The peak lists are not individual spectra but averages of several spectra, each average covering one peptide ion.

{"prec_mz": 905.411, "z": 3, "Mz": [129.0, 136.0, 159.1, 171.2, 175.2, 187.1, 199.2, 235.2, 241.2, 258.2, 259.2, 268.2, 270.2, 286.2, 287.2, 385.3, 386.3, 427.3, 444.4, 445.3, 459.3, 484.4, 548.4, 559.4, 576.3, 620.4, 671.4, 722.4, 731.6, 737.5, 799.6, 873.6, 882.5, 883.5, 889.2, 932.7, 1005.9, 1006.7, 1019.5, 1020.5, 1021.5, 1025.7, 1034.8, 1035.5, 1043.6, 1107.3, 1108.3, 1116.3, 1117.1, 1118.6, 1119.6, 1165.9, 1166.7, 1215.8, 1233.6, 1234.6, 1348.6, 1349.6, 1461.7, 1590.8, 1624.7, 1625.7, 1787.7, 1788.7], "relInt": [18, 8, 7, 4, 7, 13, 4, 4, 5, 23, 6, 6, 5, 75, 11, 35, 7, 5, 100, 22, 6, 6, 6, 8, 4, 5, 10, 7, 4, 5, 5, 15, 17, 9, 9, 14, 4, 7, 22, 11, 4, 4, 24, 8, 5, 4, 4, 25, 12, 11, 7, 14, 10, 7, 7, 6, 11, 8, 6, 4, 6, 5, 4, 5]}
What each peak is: Y immonium 136.0 | W immonium 159.1 | y(1) 175.2 | a(2) or y(2)-H2O 258.2 | b(2)-H2O 268.2 | b(2) 286.2 | b(3) 385.3 | b(3) M+1 386.3 | y(4)-NH3 427.3 | y(4) 444.4 | y(4) M+1 445.3 | b(4) 484.4 | y(5) 559.4 | y(17)+++ 671.4 | y(6) 722.4 | y(12)++ 731.6 | y(7) 882.5 | y(7) M+1 883.5 | y(15)++ 889.2 | y(16)++ 932.7 | y(17)++ 1005.9 | y(8) 1019.5 | y(8) M+1 1020.5 | y(18)++ 1034.8 | y(19)++ 1116.3 | y(9) 1118.6 | y(9) M+1 1119.6 | y(20)++ 1165.9 | y(10) 1233.6 | y(10) M+1 1234.6 | y(11) 1348.6 | y(11) M+1 1349.6 | y(12) 1461.7 | y(13) 1590.8
Likeliest peptide: VWVVYGFSGEELDDVHC[+57.0215]YDPATR
Confidence: firm
Theoretical neutral mass: 2713.2119 Da; Share of listed intensity explained: 73%; Bonds covered: 18 of 22

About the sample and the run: The sample was prepared from Zea mays. Fragmented by HCD. Fragment m/z values are accurate only to about 0.5.